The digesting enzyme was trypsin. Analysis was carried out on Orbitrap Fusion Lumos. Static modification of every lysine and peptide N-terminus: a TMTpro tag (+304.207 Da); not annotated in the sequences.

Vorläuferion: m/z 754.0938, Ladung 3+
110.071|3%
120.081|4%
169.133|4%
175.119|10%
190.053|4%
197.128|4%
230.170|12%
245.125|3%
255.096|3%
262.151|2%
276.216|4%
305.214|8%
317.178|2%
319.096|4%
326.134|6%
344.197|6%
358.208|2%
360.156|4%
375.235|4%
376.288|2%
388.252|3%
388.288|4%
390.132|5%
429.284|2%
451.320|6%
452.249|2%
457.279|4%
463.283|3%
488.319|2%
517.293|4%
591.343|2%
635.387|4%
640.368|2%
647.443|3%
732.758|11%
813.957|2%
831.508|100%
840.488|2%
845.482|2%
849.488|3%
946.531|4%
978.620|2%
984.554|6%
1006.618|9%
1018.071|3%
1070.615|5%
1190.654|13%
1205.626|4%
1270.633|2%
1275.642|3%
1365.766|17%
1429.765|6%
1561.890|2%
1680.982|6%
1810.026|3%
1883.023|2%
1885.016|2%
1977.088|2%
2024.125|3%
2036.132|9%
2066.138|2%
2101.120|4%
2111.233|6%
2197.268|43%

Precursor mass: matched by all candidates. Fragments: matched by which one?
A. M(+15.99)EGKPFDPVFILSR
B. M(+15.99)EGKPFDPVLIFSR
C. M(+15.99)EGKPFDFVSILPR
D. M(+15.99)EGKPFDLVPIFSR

Candidate A.

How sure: 99%
Annotated peaks: {"120.081": "Imm-F", "175.119": "y1", "245.125": "y2-17", "262.151": "y2", "305.214": "whole tag", "344.197": "int. PVF", "358.208": "y3-17", "360.156": "int. PFD", "375.235": "y3", "452.249": "b1", "457.279": "int. PVFI", "488.319": "y4", "517.293": "b2-64", "635.387": "y5", "732.758": "parent-64^3", "831.508": "y7", "840.488": "y12^2", "946.531": "y8", "1006.618": "b4-64", "1070.615": "b4", "1190.654": "y10", "1365.766": "b7-64", "1429.765": "b7", "1561.890": "b9-64"}